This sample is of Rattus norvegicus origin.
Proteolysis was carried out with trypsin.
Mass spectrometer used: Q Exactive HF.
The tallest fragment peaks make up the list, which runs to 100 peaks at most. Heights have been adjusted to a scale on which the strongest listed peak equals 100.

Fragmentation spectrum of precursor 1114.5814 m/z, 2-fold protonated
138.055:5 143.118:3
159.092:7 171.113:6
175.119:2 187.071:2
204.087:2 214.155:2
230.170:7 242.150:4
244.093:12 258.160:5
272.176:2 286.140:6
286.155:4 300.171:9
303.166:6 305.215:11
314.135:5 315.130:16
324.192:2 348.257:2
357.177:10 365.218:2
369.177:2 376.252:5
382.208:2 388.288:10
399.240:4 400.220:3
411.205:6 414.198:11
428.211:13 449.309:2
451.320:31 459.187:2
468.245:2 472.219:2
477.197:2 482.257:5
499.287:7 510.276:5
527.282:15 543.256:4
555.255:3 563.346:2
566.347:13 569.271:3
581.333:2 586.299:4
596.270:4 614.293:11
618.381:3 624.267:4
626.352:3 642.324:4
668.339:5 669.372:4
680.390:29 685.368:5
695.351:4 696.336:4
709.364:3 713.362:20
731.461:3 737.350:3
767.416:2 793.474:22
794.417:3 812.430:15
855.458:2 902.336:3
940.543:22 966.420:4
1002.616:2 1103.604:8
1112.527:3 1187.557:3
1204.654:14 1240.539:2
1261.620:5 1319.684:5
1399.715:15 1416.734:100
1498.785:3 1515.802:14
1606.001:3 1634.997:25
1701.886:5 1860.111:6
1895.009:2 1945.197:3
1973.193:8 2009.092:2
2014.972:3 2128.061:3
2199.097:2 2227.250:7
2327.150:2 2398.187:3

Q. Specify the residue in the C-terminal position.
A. Lysine, K.

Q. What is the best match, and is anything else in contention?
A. VADQLWVPDTYFLNDK[+304.2071]
Estimated confidence: secure, 99%

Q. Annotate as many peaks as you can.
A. 143.118 (a2), 159.092 (Imm-W), 171.113 (b2), 187.071 (internal-AD), 214.155 (internal-QL-CO), 242.150 (internal-QL), 244.093 (internal-DQ), 258.160 (internal-WV-CO), 272.176 (internal-LW-CO), 286.140 (b3), 286.155 (internal-WV), 300.171 (internal-LW), 305.215 (cleaved tag), 314.135 (internal-PDT), 315.130 (internal-ADQ), 357.177 (internal-DQL), 399.240 (internal-LWV), 414.198 (b4), 428.211 (internal-ADQL), 451.320 (y1), 477.197 (internal-PDTY), 499.287 (a5), 527.282 (b5), 543.256 (internal-DQLW), 566.347 (y2), 624.267 (internal-PDTYF), 680.390 (y3), 685.368 (a6), 695.351 (b6-H2O), 696.336 (b6-NH3), 713.362 (b6), 737.350 (internal-PDTYFL), 793.474 (y4), 794.417 (b7-H2O), 812.430 (b7), 940.543 (y5), 1103.604 (y6), 1204.654 (y7), 1319.684 (y8), 1399.715 (y9-NH3), 1416.734 (y9), 1498.785 (y10-NH3), 1515.802 (y10), 1701.886 (y11)

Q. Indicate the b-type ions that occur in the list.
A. b2, b3, b4, b5, b6 and b7.

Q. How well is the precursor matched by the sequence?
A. The expected m/z is 1114.5816, making the error -0.1 ppm.

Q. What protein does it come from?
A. Gamma-aminobutyric acid receptor subunit beta-1 (Gabrb1, P15431), residues 112 to 127 (other genes whose proteins hold it: 2).

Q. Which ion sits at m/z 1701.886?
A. m/z 1701.886 corresponds to y11, i.e. the last 11 residues (WVPDTYFLNDK), charge 1+.